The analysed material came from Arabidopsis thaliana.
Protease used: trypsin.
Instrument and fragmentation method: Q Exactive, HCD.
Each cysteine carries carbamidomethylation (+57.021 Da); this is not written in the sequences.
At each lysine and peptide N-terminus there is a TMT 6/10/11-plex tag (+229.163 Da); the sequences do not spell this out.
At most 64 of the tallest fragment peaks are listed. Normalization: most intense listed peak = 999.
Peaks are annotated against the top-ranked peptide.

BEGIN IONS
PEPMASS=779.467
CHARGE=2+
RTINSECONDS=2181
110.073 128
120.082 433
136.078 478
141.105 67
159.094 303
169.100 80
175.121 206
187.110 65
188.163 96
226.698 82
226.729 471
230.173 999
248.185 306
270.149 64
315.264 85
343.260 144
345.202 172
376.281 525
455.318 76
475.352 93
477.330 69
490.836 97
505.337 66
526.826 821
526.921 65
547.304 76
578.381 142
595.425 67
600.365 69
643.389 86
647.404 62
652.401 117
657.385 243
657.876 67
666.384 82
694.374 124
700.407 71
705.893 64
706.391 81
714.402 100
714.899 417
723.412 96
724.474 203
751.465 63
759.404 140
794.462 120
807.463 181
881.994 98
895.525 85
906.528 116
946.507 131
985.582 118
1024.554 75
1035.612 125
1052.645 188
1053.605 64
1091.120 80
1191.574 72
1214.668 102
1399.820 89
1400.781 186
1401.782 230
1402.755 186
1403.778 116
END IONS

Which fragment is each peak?
ion	m/z
immonium F	120.08
cleaved tag	230.17
y1	376.28
b3	547.30
y3	652.40
a4	666.38
b4	694.37
y4	751.47
b5	807.46
b6	906.53
b7	1053.61

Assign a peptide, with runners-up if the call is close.
  SETFLVFEK, 0.99